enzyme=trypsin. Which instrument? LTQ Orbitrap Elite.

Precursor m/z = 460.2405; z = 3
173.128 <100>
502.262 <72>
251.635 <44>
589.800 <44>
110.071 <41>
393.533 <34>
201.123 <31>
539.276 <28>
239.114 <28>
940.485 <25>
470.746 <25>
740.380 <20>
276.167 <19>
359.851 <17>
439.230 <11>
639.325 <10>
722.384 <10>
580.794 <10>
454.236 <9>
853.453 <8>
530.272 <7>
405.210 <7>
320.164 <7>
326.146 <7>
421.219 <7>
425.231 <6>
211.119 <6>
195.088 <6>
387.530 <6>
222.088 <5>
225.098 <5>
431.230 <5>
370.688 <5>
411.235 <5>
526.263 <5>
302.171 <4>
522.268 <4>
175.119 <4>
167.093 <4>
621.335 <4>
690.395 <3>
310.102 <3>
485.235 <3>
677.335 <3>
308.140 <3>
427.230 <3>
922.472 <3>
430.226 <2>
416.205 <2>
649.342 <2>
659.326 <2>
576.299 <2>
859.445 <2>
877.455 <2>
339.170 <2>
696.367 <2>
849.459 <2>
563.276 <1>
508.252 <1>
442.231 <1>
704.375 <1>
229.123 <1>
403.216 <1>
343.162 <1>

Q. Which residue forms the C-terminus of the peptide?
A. Arginine (R)

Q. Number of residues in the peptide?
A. It contains 12 residues.

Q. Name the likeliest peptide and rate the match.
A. SITHSITHPETR (0.99)

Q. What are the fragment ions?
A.
| m/z | ion |
|---|---|
| 175.119 | y1+ +R |
| 276.167 | y2+ +T |
| 405.210 | y3+ +E |
| 502.262 | y4+ +P |
| 251.635 | y4++ |
| 639.325 | y5+ +H |
| 320.164 | y5++ |
| 370.688 | y6++ +T |
| 853.453 | y7+ +I |
| 427.230 | y7++ |
| 940.485 | y8+ +S |
| 470.746 | y8++ |
| 539.276 | y9++ +H |
| 359.851 | y9+++ |
| 589.800 | y10++ +T |
| 393.533 | y10+++ |
| 431.230 | y11+++ +I |
| 201.123 | b2+ +SI |
| 302.171 | b3+ +T |
| 439.230 | b4+ +H |
| 526.263 | b5+ +S |
| 877.455 | b8+ +ITH |
| 485.235 | y4-NH3+ |
| 922.472 | y8-H2O+ |
| 530.272 | y9-H2O++ |
| 580.794 | y10-H2O++ |
| 421.219 | b4-H2O+ |
| 508.252 | b5-H2O+ |
| 621.335 | b6-H2O+ |
| 722.384 | b7-H2O+ |
| 859.445 | b8-H2O+ |
| 430.226 | b8-H2O++ |
| 173.128 | a2+ |
| 411.235 | a4+ |
| 849.459 | a8+ |
| 454.236 | precursor-H2O+++ |
| 211.119 | int. TH-CO |
| 225.098 | int. HS |
| 239.114 | int. TH |
| 326.146 | int. THS |
| 110.071 | immonium H |